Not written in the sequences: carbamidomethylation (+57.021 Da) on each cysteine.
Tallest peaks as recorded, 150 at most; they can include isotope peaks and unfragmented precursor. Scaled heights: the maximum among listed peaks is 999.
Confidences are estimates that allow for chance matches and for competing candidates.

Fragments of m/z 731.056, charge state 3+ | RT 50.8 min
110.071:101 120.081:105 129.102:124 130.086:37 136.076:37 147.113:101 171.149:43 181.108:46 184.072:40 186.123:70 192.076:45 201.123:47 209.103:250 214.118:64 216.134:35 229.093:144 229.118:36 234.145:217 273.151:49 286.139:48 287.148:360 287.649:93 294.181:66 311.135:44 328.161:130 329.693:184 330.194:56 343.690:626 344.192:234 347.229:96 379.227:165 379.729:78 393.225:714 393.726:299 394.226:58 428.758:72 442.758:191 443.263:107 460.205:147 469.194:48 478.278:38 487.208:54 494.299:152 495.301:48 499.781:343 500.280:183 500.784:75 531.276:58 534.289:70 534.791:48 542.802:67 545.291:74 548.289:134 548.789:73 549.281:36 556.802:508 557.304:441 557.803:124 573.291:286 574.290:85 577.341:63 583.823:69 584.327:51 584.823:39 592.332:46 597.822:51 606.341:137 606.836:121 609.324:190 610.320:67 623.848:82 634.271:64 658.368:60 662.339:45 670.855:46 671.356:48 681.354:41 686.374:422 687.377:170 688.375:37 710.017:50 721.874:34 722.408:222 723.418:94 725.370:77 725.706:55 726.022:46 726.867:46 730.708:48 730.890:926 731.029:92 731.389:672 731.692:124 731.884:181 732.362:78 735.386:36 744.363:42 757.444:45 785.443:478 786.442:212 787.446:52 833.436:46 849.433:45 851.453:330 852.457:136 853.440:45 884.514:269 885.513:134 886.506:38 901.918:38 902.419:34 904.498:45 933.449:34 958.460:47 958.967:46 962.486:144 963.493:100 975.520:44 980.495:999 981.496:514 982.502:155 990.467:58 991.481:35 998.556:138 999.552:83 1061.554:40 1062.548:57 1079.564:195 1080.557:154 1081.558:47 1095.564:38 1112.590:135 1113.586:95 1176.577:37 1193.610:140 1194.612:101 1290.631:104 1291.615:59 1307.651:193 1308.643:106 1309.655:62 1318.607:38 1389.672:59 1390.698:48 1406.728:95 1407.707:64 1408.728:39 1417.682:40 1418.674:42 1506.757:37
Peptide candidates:
* AHGGHLLVVNNVEELDFISK | 99%
Molecular formula: C98H155N27O30
Monoisotopic mass: 2190.1433 Da
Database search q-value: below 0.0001
Residues whose order the peaks leave open: A1-H2, G3-H5
Peaks accounted for:
| m/z | ion |
|---|---|
| 110.071 | Imm-H |
| 120.081 | Imm-F |
| 129.102 | y1-H2O |
| 130.086 | y1-NH3 |
| 147.113 | y1 |
| 181.108 | a2 |
| 186.123 | VN-CO internal |
| 201.123 | IS internal |
| 209.103 | b2 |
| 214.118 | VN internal |
| 216.134 | y2-H2O |
| 229.093 | NN internal |
| 229.118 | VE internal |
| 234.145 | y2 |
| 287.148 | b6²⁺ |
| 287.649 | b6²⁺ isotope |
| 328.161 | VNN internal |
| 343.690 | b7²⁺ |
| 344.192 | b7²⁺ isotope |
| 347.229 | y3 |
| 393.225 | b8²⁺ |
| 393.726 | b8²⁺ isotope |
| 394.226 | b8²⁺ 2nd isotope |
| 442.758 | b9²⁺ |
| 443.263 | b9²⁺ isotope |
| 460.205 | b5 |
| 494.299 | y4 |
| 495.301 | y4 isotope |
| 499.781 | b10²⁺ |
| 500.280 | b10²⁺ isotope |
| 500.784 | b10²⁺ 2nd isotope |
| 531.276 | y9-H2O²⁺ |
| 545.291 | a6 |
| 548.289 | b11-NH3²⁺ |
| 548.789 | b11-NH3²⁺ isotope |
| 556.802 | b11²⁺ |
| 557.304 | b11²⁺ isotope |
| 557.803 | b11²⁺ 2nd isotope |
| 573.291 | b6 |
| 574.290 | b6 isotope |
| 597.822 | b12-NH3²⁺ |
| 606.341 | b12²⁺ |
| 609.324 | y5 |
| 662.339 | b13-NH3²⁺ |
| 670.855 | b13²⁺ |
| 671.356 | b13²⁺ isotope |
| 686.374 | b7 |
| 687.377 | b7 isotope |
| 688.375 | b7 2nd isotope |
| 722.408 | y6 |
| 723.418 | y6 isotope |
| 726.867 | b14-NH3²⁺ |
| 735.386 | b14²⁺ |
| 757.444 | a8 |
| 785.443 | b8 |
| 786.442 | b8 isotope |
| 787.446 | b8 2nd isotope |
| 833.436 | y7-H2O |
| 849.433 | b16²⁺ |
| 851.453 | y7 |
| 852.457 | y7 isotope |
| 884.514 | b9 |
| 885.513 | b9 isotope |
| 962.486 | y8-H2O |
| 963.493 | y8-H2O isotope |
| 980.495 | y8 |
| 981.496 | y8 isotope |
| 982.502 | y8 2nd isotope |
| 998.556 | b10 |
| 999.552 | b10 isotope |
| 1061.554 | y9-H2O |
| 1079.564 | y9 |
| 1095.564 | b11-NH3 |
| 1112.590 | b11 |
| 1113.586 | b11 isotope |
| 1176.577 | y10-NH3 |
| 1193.610 | y10 |
| 1194.612 | y10 isotope |
| 1290.631 | y11-NH3 |
| 1307.651 | y11 |
| 1406.728 | y12 |

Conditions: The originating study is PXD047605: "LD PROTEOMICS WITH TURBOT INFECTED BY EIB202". Species sampled: Scophthalmus maximus. Conditions of this sample: material: liver lipid droplets; time: 48 hours post-injection; treatment: PBS injection (control). The proteins had been digested by trypsin. The instrument in this experiment was Q Exactive HF; ions were fragmented by HCD.